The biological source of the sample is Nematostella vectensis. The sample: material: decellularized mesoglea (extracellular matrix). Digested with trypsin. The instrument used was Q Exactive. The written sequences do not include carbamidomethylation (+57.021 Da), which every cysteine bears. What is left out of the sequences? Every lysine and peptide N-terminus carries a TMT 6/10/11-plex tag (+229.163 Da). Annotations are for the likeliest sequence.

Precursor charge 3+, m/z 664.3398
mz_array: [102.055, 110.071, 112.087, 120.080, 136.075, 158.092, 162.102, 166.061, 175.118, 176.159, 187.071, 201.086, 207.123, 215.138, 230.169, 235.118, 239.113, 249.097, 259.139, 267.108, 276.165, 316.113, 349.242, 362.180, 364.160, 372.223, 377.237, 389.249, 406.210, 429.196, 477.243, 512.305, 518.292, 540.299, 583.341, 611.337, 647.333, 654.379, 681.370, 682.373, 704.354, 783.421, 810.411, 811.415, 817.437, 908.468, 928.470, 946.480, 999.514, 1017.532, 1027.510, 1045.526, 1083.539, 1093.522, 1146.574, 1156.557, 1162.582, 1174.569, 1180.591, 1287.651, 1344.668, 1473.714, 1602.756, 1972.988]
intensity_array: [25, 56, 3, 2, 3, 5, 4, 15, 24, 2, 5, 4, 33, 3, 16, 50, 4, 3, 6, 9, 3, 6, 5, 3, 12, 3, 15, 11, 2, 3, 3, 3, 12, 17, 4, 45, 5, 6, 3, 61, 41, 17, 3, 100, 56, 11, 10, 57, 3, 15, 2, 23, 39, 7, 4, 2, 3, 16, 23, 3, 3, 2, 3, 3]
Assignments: y1 at 175.118, y2 at 276.165, y3 at 389.249, y4 at 518.292, y5 at 647.333, y6 at 704.354, y7 at 817.437, y8 at 946.480, y9 at 1083.539, y10 at 1180.591, b1 at 377.237, b2 at 540.299, b3 at 611.337, b4 at 682.373, b5 at 811.415, b6 at 908.468, b7 at 1045.526, b8 at 1174.569, b9 at 1287.651, b10 at 1344.668, b11 at 1473.714, b12 at 1602.756, y1-NH3 at 158.092, y2-NH3 at 259.139, y3-NH3 at 372.223, y8-H2O at 928.470, y10-H2O at 1162.582, b7-H2O at 1027.510, b8-H2O at 1156.557, a1 at 349.242, a2 at 512.305, a3 at 583.341, a4 at 654.379, a5 at 783.421, a7 at 1017.532, a8 at 1146.574, internal-GE at 187.071, internal-AE at 201.086, internal-PH-CO at 207.123, internal-LT at 215.138, internal-PH at 235.118, internal-HE-CO at 239.113, internal-HE-H2O at 249.097, internal-HE at 267.108, internal-GEE at 316.113, internal-EPH at 364.160, internal-ELGE at 429.196, internal-PHEL at 477.243, imm. E at 102.055, imm. H at 110.071, imm. R-NH3 at 112.087, imm. F at 120.080, imm. Y at 136.075, intact tag at 230.169
Match: FYAAEPHELGEELTR
Certainty: near certain
PTMs: only the fixed ones
Elemental formula: C87[13C]4H136N21[15N]O28
Calculated monoisotopic mass: 1989.9999 Da
Share of listed intensity explained: 95%
Bond coverage: 14 of 14
Protein match: FERM domain-containing protein (NEMVEDRAFT_v1g61432, A7S031)
Species: Nematostella vectensis
Residues the ladder does not order: none